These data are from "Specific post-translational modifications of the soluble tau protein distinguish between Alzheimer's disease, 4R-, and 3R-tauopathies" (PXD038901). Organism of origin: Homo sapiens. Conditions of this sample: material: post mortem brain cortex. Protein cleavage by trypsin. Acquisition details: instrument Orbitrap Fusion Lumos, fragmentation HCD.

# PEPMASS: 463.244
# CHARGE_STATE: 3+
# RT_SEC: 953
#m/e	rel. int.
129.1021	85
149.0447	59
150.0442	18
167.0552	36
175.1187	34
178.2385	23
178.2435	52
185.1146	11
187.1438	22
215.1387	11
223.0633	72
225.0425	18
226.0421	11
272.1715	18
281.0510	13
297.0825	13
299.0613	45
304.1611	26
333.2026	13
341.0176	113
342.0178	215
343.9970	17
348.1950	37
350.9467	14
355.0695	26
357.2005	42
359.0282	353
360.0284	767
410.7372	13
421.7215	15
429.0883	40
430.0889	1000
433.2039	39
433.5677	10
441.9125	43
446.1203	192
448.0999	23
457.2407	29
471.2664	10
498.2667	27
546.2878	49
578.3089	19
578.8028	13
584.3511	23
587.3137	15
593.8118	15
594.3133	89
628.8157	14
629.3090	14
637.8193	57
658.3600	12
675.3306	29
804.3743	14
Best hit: LGREKEELEER
Reliability: good, 90%
Modifications: none
Molecular formula: C57H98N18O22
Monoisotopic mass: 1386.7103 Da
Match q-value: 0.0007
Measured neutral mass: 1386.710 Da
Residues the ladder does not order: G2-K5
Ion assignments:
175.1187  y1
304.1611  y2
433.2039  y3
546.2878  y4
675.3306  y5
804.3743  y6
637.8193  y10²⁺
584.3511  b5
357.2005  b6²⁺
421.7215  b7²⁺
628.8157  y10-H2O²⁺
629.3090  y10-NH3²⁺
348.1950  b6-H2O²⁺
457.2407  parent-H2O³⁺